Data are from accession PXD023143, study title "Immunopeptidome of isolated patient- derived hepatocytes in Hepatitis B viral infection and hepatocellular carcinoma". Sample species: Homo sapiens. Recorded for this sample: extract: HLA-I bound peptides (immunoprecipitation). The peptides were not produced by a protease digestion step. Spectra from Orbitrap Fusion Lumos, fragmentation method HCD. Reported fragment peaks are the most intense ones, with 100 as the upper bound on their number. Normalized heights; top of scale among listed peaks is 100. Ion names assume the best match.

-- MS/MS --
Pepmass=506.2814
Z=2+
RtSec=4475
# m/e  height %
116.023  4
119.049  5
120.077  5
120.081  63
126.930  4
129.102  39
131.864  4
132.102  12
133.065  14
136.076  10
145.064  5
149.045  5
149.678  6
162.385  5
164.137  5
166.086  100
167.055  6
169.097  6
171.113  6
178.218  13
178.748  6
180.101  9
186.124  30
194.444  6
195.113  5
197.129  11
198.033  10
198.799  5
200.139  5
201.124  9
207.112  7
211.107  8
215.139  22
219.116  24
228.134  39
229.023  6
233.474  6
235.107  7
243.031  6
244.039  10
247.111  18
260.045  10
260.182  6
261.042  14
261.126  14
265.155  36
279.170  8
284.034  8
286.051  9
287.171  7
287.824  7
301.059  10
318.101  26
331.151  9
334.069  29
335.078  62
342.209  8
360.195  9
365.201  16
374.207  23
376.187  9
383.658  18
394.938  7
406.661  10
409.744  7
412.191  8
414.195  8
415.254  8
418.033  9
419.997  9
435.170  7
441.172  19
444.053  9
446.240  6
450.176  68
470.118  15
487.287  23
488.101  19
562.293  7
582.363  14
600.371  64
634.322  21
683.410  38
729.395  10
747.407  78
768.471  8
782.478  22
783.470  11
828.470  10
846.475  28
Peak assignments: 166.086 y1 +F; 265.155 y2 +V; 412.191 y3 +M(+15.99); 186.124 b2 +GK; 287.171 b3 +T; 374.207 b4 +S; 487.287 b5 +L; 600.371 b6 +L; 747.407 b7 +M(+15.99); 846.475 b8 +V; 169.097 b2-NH3; 582.363 b6-H2O; 683.410 b7-CH4SO; 729.395 b7-H2O; 365.201 b7-H2O 2+; 782.478 b8-CH4SO; 828.470 b8-H2O; 360.195 internal-LM(+15.99)V; 415.254 internal-TSLL; 120.081 immonium F
First choice: GKTSLLM(+15.99)VF
Assignment confidence: firm
Modified residues: oxidation on M7
Formula: C46H78N10O13S
Monoisotopic mass: 1010.5471 Da
Precursor error: +1.2 ppm
Share of listed intensity explained: 41%
Bonds covered: 7 of 8
Neutral mass: 1010.548 Da
Order not fixed by the main ion series: G1-K2